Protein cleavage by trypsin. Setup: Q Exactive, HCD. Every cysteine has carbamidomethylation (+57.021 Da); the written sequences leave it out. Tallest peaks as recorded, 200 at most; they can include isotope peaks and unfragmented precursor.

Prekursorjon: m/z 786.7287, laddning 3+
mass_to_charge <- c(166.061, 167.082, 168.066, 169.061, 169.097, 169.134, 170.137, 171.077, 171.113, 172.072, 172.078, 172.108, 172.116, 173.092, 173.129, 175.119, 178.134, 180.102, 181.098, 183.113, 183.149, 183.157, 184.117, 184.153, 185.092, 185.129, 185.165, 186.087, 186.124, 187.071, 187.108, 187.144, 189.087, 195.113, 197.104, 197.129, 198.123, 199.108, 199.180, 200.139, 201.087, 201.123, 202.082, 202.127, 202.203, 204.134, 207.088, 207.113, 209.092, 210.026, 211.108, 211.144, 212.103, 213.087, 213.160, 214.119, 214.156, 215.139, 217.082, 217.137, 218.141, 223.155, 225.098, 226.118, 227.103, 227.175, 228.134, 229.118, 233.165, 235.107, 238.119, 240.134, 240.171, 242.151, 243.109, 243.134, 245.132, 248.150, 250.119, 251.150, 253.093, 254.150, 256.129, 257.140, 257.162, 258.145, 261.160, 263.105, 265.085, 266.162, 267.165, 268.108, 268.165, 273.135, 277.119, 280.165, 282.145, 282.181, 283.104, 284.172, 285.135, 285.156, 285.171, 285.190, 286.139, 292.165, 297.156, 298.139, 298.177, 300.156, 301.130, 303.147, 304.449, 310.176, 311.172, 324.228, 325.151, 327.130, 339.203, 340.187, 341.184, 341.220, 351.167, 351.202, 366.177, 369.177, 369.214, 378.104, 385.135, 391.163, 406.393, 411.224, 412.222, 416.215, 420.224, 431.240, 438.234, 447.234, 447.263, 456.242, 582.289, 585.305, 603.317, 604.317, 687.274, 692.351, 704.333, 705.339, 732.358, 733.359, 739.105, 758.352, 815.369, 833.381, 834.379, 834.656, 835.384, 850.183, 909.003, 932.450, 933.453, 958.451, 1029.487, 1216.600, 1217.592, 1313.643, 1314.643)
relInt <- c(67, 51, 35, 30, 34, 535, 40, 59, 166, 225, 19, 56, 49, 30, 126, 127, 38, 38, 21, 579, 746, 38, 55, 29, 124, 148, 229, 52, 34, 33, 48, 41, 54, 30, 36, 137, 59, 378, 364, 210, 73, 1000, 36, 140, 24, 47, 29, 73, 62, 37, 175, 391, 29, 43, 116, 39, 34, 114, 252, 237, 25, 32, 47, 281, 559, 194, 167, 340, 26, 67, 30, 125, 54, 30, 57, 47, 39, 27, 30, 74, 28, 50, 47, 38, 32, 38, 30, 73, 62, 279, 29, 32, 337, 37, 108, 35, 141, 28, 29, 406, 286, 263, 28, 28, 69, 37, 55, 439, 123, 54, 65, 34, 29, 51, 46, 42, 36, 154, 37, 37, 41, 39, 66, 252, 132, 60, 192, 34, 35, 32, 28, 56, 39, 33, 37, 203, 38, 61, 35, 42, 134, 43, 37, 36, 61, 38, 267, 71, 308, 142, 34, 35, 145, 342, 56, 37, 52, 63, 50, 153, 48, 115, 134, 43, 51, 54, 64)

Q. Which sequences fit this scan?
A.
1. PGLTSFEPEALGNLVEGTDFHK - 98%

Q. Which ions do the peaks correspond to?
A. y_2 284.172 | y_3 431.240 | y_6 704.333 | y_7 833.381 | y_8 932.450 | y_11 1216.600 | b_3 268.165 | b_4 369.214 | b_5 456.242 | b_6 603.317 | b_7 732.358 | b_9 958.451 | b_10 1029.487 | b_13 1313.643 | y_2-H2O 266.162 | y_7-H2O 815.369 | y_13-NH3++ 692.351 | b_4-H2O 351.202 | b_5-H2O 438.234 | b_6-H2O 585.305 | a_3 240.171 | a_4 341.220 | y_2-H2O isotope 267.165 | y_6 isotope 705.339 | b_7 isotope 733.359 | y_7 isotope 834.379 | y_7 2nd isotope 835.384 | y_8 isotope 933.453 | b_13 isotope 1314.643

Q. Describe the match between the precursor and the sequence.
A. Computed m/z 786.7253, giving +4.4 ppm error.

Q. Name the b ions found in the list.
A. b3, b4, b5, b6, b7, b9, b10 and b13.